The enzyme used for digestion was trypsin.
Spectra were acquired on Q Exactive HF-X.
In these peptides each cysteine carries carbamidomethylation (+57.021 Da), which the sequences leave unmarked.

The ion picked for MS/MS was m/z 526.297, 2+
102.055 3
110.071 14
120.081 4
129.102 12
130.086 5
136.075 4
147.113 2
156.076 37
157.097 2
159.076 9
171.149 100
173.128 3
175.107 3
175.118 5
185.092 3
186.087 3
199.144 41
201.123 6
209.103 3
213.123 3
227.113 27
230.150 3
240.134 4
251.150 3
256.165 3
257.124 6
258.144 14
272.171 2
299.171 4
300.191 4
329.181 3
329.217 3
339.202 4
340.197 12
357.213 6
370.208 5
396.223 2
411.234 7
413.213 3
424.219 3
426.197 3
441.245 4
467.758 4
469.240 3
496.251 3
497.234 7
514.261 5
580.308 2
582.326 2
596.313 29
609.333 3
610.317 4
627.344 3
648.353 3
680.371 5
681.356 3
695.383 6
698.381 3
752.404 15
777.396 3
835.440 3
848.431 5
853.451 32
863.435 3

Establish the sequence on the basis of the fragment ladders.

The precursor at m/z 526.297, charge 2+, has a neutral mass of 1050.579 Da.

y ions: C-terminus first, starting mass water plus a proton (19.018):
y1 156.076: +137.058 = H
y2 227.113: +71.037 = A
y3 340.197: +113.084 = L/I
y4 411.234: +71.037 = A
y6 596.313: +185.079 = tentatively A + N, or G + Q, order unknown
y7 695.383: +99.070 = V
y8 752.404: +57.021 = G
y9 853.451: +101.047 = T
Remainder from the last y ion to MH+: 198.14 = perhaps V + V

b series, N-terminal residue first, counted from a proton (1.007):
b2 199.144: +198.137 = perhaps V + V
b3 300.191: +101.047 = T
b4 357.213: +57.022 = G

Putting the steps together: <gap 198.137>TGV<gap 185.079>ALAH. This is not a full sequence. I and L are not distinguished.

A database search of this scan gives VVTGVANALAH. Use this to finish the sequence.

The gap of 198.137 is VV, calculated 198.137.
The gap of 185.079 is AN, calculated 185.080.
Whole peptide: calculated 1050.582 Da, measured 1050.579.

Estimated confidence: very strong, 99%
Explained peaks: 171.15 a2+, 199.14 b2+, 156.08 y1+, 853.45 y9+, 596.31 y6+, 227.11 y2+, 752.40 y8+, 258.14 int VTG, 110.07 immonium H, 129.10 int GV-CO, 340.20 y3+, 159.08 int TG, 411.23 y4+, 257.12 int ANA, 201.12 int VT, 695.38 y7+, 357.21 b4+, 370.21 int ANAL, 467.76 y10-H2O++, 339.20 b4-H2O+, 240.13 int VTG-H2O, 300.19 b3+, 299.17 int NAL, 173.13 int VT-CO, 186.09 int AN, 329.18 int TGVA, 329.22 a4+, 835.44 y9-H2O+, 209.10 y2-H2O+, 256.17 int ALA, 157.10 int GV